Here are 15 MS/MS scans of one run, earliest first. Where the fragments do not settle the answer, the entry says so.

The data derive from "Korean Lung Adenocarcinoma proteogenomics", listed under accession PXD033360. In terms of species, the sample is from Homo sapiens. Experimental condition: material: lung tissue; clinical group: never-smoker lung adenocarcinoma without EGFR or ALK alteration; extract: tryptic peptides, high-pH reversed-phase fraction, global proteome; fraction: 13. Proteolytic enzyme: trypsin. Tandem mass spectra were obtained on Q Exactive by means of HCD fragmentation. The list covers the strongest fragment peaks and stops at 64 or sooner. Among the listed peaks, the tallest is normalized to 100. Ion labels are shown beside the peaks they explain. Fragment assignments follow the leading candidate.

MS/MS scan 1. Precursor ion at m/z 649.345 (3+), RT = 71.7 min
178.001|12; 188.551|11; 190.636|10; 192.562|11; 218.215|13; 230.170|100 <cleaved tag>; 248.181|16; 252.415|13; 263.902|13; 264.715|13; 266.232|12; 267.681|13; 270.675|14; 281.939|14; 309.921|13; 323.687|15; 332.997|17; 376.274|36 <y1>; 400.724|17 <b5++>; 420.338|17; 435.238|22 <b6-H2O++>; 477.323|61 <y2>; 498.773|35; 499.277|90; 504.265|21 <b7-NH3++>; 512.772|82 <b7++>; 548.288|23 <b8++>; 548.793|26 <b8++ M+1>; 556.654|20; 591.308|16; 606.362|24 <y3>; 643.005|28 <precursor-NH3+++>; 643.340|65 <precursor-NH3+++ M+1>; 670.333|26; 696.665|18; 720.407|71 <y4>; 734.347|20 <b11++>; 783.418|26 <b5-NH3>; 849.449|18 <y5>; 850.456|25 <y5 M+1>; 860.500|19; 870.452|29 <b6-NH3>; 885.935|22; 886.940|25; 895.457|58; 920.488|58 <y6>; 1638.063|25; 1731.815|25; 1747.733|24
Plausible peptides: {"(tmt)-VREGESHAENETK(tmt) isolated at M+2": 0.99}
Molecular formula: C75[13C]8H136N22[15N]2O29
Calculated monoisotopic mass: 1943.0114 Da
Taxon: Homo sapiens
Order not shown by the fragments: V1-E5, S6-H7

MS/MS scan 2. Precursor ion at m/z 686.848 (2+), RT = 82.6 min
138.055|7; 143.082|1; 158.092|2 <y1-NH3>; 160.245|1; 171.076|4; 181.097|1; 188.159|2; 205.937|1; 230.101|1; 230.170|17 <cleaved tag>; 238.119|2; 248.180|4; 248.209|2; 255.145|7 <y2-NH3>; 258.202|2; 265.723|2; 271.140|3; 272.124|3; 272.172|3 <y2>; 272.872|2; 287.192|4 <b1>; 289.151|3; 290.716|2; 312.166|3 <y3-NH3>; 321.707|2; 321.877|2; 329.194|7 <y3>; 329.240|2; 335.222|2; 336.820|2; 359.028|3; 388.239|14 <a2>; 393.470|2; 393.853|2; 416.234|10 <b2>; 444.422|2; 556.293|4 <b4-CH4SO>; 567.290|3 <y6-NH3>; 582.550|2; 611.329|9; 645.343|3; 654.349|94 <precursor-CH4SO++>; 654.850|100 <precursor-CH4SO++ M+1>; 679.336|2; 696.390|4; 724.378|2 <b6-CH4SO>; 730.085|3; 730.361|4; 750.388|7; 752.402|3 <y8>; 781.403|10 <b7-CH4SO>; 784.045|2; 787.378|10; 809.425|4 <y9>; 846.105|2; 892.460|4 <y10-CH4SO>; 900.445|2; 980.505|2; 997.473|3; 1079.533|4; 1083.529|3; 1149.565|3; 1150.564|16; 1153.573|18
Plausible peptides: {"(tmt)-GEM(ox)GPAGPTGPR isolated at M+1": 0.80}

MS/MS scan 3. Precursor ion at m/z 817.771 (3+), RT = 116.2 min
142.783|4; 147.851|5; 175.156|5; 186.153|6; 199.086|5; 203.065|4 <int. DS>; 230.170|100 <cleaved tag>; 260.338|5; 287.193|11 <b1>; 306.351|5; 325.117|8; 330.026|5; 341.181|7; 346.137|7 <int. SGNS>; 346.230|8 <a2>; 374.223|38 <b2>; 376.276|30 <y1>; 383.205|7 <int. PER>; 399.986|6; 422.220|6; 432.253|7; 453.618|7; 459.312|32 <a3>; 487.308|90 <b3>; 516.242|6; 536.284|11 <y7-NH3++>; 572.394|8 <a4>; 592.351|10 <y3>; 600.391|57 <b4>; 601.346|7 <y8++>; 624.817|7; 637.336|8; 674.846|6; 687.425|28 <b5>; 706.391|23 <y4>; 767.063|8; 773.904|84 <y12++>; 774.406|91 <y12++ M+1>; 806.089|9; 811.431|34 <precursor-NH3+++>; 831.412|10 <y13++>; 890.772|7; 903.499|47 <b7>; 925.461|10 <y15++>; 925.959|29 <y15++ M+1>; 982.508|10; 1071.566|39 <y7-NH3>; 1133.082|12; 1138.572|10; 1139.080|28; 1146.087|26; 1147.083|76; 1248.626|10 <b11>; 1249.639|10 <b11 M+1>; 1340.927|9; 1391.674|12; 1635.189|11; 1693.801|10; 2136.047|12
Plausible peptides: {"(tmt)-GSLISTDSGNSLPERNSEK(tmt) isolated at M+2": 0.99}
Molecular formula: C96[13C]8H175N27[15N]2O38
Calculated monoisotopic mass: 2448.2862 Da
Taxon: Homo sapiens
Order not shown by the fragments: S8-S11, L12-R15, S17-E18

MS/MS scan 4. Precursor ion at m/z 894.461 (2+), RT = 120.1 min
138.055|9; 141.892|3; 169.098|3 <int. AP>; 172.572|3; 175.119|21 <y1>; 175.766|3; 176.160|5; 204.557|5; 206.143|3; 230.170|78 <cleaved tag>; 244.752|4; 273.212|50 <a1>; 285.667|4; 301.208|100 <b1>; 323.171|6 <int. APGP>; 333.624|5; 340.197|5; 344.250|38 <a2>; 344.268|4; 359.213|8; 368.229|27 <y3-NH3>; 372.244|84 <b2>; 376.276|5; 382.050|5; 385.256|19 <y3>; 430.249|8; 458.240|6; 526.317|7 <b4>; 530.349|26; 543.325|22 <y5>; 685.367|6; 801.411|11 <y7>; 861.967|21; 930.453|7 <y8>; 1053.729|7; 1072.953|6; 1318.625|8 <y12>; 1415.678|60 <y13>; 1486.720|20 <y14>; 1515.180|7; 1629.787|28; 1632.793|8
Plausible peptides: {"(tmt)-AAPGPAYEEEGTPLR isolated at M+1": 0.99}
Molecular formula: C76[13C]4H124N19[15N]O26
Calculated monoisotopic mass: 1785.9100 Da
Taxon: Homo sapiens
Order not shown by the fragments: P5-Y7, G11-T12, P13-L14

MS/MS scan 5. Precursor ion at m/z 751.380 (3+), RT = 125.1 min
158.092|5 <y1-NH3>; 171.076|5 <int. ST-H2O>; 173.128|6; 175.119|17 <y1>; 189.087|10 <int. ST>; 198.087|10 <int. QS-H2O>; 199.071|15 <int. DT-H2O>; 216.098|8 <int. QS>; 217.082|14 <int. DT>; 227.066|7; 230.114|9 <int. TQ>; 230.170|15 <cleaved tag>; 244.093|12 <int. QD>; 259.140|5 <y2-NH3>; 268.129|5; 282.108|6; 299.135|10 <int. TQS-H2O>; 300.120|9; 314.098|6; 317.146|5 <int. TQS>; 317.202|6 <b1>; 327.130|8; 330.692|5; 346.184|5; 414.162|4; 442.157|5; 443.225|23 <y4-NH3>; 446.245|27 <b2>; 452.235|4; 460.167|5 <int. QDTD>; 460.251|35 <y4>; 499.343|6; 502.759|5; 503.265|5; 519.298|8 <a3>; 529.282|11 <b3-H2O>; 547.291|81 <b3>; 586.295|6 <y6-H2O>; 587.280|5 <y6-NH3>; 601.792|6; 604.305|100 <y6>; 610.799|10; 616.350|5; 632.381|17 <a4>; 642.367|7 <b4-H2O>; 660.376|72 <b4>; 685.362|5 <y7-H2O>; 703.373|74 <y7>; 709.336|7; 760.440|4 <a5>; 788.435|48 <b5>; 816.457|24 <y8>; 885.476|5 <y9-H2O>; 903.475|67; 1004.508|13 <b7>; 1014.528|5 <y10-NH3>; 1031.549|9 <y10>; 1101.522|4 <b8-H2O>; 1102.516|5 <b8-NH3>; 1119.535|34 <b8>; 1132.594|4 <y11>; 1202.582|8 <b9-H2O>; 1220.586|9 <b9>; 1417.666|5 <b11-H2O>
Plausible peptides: {"(tmt)-SETIQDTDTQSLVGSPSTR isolated at M+1": 0.98}
Molecular formula: C89[13C]4H156N25[15N]O38
Calculated monoisotopic mass: 2250.1178 Da
Taxon: Homo sapiens
Order not shown by the fragments: D6-T7, Q10-S11, G14-S15, P16-T18

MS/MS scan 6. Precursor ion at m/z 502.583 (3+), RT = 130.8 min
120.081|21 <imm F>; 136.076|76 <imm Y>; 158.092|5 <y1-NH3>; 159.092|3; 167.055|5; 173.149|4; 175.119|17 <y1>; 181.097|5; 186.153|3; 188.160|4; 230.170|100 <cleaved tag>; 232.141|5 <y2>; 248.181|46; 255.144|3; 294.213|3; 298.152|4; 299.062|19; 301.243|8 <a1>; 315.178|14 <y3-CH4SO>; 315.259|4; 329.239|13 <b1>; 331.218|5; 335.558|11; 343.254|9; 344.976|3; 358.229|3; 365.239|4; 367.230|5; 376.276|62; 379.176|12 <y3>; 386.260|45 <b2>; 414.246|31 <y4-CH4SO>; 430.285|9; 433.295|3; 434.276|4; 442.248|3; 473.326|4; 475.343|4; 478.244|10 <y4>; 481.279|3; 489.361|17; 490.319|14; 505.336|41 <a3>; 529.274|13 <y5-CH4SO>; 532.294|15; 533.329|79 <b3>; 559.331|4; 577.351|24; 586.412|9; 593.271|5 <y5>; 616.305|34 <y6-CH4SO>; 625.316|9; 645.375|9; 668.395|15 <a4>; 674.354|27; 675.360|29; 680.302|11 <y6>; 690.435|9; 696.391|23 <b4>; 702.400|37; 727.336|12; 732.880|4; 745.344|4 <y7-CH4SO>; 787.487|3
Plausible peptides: {"(tmt)-VGFYESDVM(ox)GR isolated at M+1": 0.99}
Molecular formula: C63[13C]4H102N15[15N]O21S
Calculated monoisotopic mass: 1503.7231 Da
Taxon: Homo sapiens
Order not shown by the fragments: none

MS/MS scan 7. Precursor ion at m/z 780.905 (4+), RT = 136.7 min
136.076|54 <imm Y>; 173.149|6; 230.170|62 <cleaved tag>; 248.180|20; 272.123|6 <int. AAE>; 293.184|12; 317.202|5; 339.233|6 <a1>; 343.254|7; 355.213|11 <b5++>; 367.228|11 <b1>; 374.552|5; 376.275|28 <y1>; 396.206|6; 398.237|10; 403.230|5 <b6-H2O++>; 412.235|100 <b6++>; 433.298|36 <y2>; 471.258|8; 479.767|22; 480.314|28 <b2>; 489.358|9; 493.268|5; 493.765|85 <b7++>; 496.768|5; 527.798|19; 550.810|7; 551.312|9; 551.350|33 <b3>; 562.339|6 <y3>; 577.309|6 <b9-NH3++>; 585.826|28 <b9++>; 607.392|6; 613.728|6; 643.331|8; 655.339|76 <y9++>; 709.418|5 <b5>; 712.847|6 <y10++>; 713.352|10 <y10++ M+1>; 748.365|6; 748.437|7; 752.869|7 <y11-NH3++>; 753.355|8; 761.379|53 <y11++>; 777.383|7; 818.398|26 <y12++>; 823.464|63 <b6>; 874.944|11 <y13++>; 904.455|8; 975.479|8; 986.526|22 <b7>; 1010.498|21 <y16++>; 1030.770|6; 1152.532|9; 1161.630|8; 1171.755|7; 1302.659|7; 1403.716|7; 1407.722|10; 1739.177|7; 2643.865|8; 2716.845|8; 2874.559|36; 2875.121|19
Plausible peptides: {"(tmt)-HLATGNYLAAELNPDYRDAQNEGK(tmt) isolated at M+2": 0.99}
Molecular formula: C130[13C]8H214N36[15N]2O44
Calculated monoisotopic mass: 3117.5885 Da
Taxon: Homo sapiens
Order not shown by the fragments: T4-G5, A10-E11, Y16-N21

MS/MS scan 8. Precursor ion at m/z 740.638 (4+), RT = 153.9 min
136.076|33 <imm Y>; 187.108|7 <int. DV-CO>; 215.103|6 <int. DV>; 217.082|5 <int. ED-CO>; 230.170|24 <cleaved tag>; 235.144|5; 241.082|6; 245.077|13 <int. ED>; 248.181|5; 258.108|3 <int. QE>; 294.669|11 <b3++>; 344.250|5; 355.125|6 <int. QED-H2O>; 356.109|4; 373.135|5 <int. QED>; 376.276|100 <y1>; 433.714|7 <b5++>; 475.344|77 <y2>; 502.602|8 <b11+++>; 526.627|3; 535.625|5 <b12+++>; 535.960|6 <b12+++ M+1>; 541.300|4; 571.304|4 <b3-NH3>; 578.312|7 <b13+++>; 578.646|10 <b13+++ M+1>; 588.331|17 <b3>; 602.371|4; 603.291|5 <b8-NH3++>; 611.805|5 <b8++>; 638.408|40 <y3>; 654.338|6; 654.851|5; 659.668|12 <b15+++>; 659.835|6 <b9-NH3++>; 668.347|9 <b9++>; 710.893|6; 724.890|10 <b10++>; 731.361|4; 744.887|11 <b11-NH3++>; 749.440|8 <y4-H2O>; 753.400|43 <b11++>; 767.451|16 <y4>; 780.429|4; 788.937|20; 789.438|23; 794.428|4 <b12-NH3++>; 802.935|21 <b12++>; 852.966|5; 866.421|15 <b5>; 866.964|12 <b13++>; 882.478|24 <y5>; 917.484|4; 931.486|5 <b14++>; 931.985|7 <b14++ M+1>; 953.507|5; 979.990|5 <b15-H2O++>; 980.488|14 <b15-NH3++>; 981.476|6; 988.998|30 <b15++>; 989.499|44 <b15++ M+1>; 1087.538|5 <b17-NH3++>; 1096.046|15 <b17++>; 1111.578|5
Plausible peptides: {"(tmt)-RSDYDREALLGVQEDVDEYVK(tmt) isolated at M+2": 0.99}
Molecular formula: C123[13C]8H207N31[15N]2O44
Calculated monoisotopic mass: 2956.5184 Da
Taxon: Homo sapiens
Order not shown by the fragments: R1-D3, Y4-D5, R6-A8

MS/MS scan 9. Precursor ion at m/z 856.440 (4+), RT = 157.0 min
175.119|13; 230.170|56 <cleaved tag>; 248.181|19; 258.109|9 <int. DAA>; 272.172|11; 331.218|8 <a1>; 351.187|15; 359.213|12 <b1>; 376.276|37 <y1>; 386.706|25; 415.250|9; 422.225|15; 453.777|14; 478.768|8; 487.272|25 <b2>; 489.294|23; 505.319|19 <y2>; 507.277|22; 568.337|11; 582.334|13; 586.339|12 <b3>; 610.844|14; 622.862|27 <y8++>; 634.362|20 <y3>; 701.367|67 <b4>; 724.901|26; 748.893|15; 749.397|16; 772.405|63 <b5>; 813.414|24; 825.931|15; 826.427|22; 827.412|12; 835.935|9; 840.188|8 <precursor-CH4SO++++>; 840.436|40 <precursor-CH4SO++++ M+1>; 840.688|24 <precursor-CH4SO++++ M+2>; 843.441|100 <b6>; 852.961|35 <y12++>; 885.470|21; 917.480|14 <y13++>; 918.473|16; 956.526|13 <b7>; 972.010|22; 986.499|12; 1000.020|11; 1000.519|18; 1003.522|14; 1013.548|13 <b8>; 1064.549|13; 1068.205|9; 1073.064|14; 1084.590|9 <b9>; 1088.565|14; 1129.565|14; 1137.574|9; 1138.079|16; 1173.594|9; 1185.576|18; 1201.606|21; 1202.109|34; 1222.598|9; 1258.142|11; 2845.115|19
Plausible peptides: {"(tmt)-EQVDAALGAEEM(ox)VEMLTDRNLNLEEK(tmt) isolated at M+1": 0.98}
Molecular formula: C138[13C]8H243N35[15N]2O52S2
Calculated monoisotopic mass: 3420.7158 Da
Taxon: Homo sapiens
Order not shown by the fragments: E10-V13, M15-D18, R19-L23

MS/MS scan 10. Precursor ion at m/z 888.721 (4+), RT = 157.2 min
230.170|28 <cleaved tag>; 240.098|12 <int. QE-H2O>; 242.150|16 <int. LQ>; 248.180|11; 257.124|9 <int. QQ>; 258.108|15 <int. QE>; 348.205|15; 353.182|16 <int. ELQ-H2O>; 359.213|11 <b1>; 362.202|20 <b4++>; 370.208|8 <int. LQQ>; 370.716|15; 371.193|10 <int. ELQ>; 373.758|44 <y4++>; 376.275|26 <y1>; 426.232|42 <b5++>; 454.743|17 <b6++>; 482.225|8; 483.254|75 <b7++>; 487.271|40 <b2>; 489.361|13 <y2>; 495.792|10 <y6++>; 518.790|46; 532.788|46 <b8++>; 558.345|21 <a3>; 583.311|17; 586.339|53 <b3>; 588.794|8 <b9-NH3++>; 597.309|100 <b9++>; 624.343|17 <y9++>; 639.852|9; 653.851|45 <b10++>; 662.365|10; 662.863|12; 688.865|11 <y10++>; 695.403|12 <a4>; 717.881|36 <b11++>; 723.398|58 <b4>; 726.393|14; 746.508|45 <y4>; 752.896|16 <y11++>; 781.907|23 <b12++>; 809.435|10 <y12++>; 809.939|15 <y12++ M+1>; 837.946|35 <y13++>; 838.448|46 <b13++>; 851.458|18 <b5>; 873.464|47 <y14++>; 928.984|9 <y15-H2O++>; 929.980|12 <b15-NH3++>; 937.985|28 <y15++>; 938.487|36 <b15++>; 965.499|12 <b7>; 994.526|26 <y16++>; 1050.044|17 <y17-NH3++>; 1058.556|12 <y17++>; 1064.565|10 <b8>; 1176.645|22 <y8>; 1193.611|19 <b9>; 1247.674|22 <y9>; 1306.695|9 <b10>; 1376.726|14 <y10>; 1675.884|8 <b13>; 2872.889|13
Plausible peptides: {"(tmt)-EQVHQGGVELQQLEAGLQEAGEEDTRLK(tmt) isolated at M+2": 0.99}
Molecular formula: C145[13C]8H251N41[15N]2O53
Calculated monoisotopic mass: 3548.8476 Da
Taxon: Homo sapiens
Order not shown by the fragments: G21-E22, E23-D24, T25-R26

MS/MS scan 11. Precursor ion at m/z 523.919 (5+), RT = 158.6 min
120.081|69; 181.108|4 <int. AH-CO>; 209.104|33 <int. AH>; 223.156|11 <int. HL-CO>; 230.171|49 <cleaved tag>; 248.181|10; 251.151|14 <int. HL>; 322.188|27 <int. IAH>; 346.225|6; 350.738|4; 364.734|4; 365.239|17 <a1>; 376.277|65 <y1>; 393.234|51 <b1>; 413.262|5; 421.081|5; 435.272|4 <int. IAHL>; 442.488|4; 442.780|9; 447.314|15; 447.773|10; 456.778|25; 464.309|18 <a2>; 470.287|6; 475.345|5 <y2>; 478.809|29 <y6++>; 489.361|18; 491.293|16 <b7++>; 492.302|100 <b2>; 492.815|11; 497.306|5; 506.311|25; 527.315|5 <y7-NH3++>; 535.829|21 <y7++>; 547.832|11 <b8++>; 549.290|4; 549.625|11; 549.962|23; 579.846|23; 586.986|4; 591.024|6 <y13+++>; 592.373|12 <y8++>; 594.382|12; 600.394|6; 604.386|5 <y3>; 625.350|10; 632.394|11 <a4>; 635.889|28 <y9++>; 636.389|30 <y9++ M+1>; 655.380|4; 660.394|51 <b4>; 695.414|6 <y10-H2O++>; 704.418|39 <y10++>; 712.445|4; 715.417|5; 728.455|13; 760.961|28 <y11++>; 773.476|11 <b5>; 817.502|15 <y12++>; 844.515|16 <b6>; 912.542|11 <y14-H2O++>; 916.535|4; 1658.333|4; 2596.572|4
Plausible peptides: {"(tmt)-YVPAIAHLIHSLNPVREVK(tmt) isolated at M+1": 0.99}
Molecular formula: C116[13C]8H202N30[15N]2O29
Calculated monoisotopic mass: 2613.5525 Da
Taxon: Homo sapiens
Order not shown by the fragments: P3-A4, P14-R16

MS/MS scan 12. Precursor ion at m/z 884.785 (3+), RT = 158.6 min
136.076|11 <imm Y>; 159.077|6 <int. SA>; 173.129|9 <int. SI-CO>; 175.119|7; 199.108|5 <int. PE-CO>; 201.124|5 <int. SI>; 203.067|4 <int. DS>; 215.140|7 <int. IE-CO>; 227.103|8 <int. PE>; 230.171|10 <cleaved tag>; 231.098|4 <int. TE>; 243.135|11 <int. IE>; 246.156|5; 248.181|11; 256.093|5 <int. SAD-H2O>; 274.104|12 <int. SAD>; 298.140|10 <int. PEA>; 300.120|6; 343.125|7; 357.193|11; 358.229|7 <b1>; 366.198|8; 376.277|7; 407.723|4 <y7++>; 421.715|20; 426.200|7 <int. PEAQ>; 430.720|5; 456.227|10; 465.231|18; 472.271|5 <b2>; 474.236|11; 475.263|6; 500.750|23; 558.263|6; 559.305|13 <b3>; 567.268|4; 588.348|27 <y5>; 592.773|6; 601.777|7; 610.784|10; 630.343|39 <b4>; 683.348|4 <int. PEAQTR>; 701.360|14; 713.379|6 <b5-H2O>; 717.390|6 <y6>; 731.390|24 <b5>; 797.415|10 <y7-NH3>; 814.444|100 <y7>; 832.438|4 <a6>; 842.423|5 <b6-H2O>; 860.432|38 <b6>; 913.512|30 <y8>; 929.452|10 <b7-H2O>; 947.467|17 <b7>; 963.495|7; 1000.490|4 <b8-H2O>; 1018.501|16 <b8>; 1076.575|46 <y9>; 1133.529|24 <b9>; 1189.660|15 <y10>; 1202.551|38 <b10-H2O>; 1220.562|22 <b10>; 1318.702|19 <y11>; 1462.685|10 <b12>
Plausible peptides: {"(tmt)-QNSATESADSIEIYVPEAQTRL isolated at M+1": 0.99}
Molecular formula: C110[13C]4H184N29[15N]O42
Calculated monoisotopic mass: 2650.3289 Da
Taxon: Homo sapiens
Order not shown by the fragments: A18-L22

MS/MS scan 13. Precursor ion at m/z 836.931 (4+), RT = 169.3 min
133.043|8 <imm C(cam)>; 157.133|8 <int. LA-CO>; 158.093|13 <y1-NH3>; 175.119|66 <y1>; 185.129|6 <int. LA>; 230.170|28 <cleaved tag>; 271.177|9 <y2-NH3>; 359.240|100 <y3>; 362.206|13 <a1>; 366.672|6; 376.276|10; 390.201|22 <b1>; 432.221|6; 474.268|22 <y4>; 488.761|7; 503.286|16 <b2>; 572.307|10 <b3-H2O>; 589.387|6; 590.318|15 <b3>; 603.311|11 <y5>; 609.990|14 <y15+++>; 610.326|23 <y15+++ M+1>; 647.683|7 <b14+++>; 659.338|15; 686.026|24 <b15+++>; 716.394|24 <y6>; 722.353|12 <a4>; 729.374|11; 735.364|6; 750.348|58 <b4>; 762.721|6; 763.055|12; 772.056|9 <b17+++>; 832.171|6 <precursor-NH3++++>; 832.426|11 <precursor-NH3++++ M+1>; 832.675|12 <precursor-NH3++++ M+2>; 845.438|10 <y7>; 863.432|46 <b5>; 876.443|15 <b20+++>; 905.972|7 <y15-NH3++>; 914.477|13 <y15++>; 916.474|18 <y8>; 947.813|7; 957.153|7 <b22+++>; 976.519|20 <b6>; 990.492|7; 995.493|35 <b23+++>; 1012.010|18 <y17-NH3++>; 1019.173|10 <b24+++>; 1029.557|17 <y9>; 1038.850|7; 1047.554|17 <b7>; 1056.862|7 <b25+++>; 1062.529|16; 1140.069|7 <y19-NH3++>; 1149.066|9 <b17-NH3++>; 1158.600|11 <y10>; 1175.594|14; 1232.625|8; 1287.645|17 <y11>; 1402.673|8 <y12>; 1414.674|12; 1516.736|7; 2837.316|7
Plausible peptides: {"(tmt)-C(cam)LSC(cam)ILAQQPDRLRDEELAELEDALR isolated at M+2": 0.95}
Molecular formula: C137[13C]4H237N40[15N]O48S2
Calculated monoisotopic mass: 3341.6911 Da
Taxon: Homo sapiens
Order not shown by the fragments: Q8-D11, R12-R14

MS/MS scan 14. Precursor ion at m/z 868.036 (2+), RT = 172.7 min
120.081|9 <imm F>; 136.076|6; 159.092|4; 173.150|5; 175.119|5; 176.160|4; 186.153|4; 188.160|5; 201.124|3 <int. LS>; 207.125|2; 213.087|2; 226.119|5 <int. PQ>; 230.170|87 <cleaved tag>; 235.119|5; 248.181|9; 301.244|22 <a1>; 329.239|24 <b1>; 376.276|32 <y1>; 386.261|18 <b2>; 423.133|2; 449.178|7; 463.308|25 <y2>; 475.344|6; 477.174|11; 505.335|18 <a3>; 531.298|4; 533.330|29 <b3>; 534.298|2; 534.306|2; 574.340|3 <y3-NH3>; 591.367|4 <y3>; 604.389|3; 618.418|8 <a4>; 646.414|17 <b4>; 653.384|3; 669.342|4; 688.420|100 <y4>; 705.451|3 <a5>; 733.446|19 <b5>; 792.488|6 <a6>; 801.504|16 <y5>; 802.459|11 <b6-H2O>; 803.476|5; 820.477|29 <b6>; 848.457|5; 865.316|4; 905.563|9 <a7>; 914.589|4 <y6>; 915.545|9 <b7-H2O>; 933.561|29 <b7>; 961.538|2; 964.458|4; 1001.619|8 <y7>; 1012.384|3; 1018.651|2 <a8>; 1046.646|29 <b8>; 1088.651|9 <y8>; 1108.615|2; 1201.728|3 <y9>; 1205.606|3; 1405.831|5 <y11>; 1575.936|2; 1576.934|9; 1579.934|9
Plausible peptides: {"(tmt)-VGFLSSLLPQSK(tmt) isolated at M+1": 0.99}
Molecular formula: C75[13C]8H138N16[15N]2O21
Calculated monoisotopic mass: 1733.0493 Da
Taxon: Homo sapiens
Order not shown by the fragments: none

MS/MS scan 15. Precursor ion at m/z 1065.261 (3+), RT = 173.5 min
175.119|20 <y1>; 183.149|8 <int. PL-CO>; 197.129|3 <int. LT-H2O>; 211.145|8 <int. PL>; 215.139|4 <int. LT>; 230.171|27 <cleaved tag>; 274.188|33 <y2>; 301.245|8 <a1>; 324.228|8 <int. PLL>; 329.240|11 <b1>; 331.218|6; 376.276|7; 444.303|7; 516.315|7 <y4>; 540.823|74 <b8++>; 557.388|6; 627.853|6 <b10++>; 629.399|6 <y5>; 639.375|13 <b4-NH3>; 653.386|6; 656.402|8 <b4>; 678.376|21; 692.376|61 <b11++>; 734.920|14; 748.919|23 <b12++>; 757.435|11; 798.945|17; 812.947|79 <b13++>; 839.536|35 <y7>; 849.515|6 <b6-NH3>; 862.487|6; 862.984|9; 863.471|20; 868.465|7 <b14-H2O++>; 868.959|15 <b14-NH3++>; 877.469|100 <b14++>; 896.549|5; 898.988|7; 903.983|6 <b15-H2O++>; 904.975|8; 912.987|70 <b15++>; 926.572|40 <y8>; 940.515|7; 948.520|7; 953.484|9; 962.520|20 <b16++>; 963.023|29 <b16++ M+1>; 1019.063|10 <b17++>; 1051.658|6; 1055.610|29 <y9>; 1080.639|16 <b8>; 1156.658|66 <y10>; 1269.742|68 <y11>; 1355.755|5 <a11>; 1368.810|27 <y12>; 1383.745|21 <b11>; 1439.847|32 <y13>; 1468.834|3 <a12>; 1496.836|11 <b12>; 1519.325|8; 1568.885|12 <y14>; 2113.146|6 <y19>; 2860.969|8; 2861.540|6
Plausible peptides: {"(tmt)-VNGRPLVDSSELQEAVLTESPLLLEVR isolated at M+1": 0.99}
Molecular formula: C137[13C]4H239N36[15N]O46
Calculated monoisotopic mass: 3191.7604 Da
Taxon: Homo sapiens
Order not shown by the fragments: N2-R4, P5-D8, P21-L22, L24-E25